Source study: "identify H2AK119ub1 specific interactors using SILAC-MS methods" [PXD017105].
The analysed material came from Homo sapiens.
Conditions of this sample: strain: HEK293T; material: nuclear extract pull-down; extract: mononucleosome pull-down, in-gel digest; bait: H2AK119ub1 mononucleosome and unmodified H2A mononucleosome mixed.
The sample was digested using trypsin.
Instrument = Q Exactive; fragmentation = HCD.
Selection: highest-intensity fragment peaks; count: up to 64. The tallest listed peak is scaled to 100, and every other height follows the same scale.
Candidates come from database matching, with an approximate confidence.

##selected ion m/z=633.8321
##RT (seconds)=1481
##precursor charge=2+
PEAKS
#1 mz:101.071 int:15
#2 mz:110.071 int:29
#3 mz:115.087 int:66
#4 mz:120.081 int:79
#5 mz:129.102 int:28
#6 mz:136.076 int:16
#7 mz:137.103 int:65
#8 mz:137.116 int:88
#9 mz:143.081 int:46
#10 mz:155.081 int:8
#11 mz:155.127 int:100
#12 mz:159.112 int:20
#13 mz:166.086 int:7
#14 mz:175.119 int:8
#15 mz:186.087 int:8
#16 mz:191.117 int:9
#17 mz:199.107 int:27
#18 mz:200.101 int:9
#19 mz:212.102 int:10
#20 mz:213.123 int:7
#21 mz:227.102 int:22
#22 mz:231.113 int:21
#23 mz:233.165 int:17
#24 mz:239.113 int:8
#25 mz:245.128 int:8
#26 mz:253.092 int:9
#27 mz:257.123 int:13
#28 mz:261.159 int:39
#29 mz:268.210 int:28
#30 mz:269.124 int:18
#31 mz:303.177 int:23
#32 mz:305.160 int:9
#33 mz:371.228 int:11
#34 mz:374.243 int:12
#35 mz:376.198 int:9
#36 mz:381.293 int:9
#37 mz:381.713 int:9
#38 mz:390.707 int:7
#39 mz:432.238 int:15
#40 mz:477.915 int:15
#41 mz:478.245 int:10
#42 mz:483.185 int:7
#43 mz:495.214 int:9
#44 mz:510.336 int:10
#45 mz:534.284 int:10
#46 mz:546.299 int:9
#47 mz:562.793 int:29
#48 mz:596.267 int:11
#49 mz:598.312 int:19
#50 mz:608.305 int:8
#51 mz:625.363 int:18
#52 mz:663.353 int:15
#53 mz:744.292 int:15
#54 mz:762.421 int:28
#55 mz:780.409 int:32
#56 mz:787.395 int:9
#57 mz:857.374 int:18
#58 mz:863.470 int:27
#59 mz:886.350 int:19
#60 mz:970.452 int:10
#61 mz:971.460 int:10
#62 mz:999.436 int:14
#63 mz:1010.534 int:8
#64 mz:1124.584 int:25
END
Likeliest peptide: AAGGFTHDELLK(+8.01)
Reliability: 99%
Other contenders: n/a
Molecular formula: C50[13C]6H87N13[15N]2O18
Protein: Ribosomal RNA processing protein 1 homolog A (RRP1, P56182)
Residues: 43-54
Measured neutral mass: 1265.650 Da
Order not fixed by the main ion series: none
Fragment assignments: {"155.13": "y1", "268.21": "y2", "381.29": "y3", "510.34": "y4", "625.36": "y5", "762.42": "y6", "381.71": "y6++", "863.47": "y7", "432.24": "y7++", "1010.53": "y8", "534.28": "y9++", "1124.58": "y10", "562.79": "y10++", "598.31": "y11++", "143.08": "b2", "200.10": "b3", "257.12": "b4", "137.12": "y1-H2O", "239.11": "b4-H2O", "115.09": "a2", "186.09": "int. AGG", "253.09": "int. HD", "483.19": "int. THDE", "495.21": "int. HDEL", "110.07": "immonium H", "120.08": "immonium F"}